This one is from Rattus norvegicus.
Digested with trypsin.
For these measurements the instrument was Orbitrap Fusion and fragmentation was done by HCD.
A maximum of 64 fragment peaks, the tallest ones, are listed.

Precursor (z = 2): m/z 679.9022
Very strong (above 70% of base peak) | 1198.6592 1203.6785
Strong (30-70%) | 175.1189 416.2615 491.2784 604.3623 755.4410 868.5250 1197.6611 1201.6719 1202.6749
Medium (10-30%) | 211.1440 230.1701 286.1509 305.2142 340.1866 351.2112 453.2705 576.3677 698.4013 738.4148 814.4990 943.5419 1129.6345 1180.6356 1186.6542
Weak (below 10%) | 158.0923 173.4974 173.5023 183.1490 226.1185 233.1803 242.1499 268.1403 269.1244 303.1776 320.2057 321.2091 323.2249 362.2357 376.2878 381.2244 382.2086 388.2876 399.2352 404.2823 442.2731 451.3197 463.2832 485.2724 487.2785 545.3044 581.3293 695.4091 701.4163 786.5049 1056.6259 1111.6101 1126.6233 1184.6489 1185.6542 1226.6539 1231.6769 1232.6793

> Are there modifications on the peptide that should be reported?
Yes. Modification entry: a TMTpro tag on the N-terminus.

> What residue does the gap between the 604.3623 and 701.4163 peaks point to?
The separation is 97.0540, consistent with proline (P) at residue mass 97.0528.

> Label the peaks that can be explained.
158.0923: y1-NH3 | 175.1189: y1 | 286.1509: y2-NH3 | 303.1776: y2 | 305.2142: tag ion | 340.1866: int(EIP) | 362.2357: b1 | 399.2352: y3-NH3 | 416.2615: y3 | 453.2705: int(EIPL) | 463.2832: a2 | 491.2784: b2 | 545.3044: y4 | 576.3677: a3 | 581.3293: int(PLELQ) | 604.3623: b3 | 701.4163: b4 | 738.4148: y6-NH3 | 755.4410: y6 | 786.5049: a5 | 814.4990: b5 | 868.5250: y7 | 943.5419: b6 | 1056.6259: b7

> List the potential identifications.
1) (+304.21)-GEIPLELQR 0.99

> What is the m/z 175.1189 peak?
The peak at m/z 175.1189 belongs to y1, i.e. the last residue (R), charge 1+.